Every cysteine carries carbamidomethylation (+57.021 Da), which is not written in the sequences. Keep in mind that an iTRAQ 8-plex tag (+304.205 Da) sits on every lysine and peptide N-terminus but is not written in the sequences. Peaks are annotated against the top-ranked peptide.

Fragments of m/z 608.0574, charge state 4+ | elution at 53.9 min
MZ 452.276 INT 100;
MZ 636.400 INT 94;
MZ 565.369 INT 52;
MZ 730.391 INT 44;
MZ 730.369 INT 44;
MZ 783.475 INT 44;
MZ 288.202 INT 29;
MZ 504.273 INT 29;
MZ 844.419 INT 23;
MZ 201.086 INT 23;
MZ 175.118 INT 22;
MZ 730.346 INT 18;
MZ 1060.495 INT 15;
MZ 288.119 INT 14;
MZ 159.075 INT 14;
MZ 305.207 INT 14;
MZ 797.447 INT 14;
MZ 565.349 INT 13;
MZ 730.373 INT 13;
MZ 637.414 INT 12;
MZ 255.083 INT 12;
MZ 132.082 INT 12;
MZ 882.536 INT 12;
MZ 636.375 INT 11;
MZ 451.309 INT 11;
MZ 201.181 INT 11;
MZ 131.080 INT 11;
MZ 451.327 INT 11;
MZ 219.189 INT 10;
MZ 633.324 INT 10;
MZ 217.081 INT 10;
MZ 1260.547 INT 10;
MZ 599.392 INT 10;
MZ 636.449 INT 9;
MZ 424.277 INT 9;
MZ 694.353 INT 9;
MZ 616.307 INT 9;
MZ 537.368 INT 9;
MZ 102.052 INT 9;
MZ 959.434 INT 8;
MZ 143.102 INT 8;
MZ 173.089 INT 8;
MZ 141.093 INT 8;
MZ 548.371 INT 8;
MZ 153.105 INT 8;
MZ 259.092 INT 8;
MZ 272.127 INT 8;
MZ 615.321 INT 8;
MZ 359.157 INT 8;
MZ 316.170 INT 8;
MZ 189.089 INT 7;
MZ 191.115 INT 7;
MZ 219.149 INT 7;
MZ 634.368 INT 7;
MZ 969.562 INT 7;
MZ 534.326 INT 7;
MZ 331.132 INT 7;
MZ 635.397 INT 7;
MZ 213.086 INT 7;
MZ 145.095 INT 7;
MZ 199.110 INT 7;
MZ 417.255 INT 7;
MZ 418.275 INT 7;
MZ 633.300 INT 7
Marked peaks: 175.12 is y1 +R, 288.20 is y2 +L, 504.27 is y4 +SE, 633.32 is y5 +E, 730.37 is y6 +P, 844.42 is y7 +N, 959.43 is y8 +D, 1060.50 is y9 +T, 1260.55 is y11 +AE, 452.28 is b1 +F, 565.37 is b2 +I, 636.40 is b3 +A, 783.48 is b4 +F, 882.54 is b5 +V, 969.56 is b6 +S, 615.32 is y5-H2O, 537.37 is a2, 131.08 is internal SA-CO, 159.08 is internal SA, 173.09 is internal AE-CO, 201.09 is internal AE, 217.08 is internal TD, 288.12 is internal SAE, 359.16 is internal SAEA
Proposed peptide: FIAFVSAEAETDNPESELR [99%]
Formula: C100[13C]7H165N26[15N]O37; Calculated monoisotopic mass: 2428.2065 Da; Mass error: -2.5 ppm; Intensity explained: 57%; Bonds covered: 15 of 18; Observed mass: 2428.200 Da

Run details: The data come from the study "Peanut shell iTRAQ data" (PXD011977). The biological material was derived from Arachis hypogaea. Experimental condition: run type: fraction series; material: shell; extract: high-pH reversed-phase peptide fraction; itraq channels: mixed treatment conditions. Proteins were proteolysed with trypsin. MS/MS acquired on TripleTOF 5600.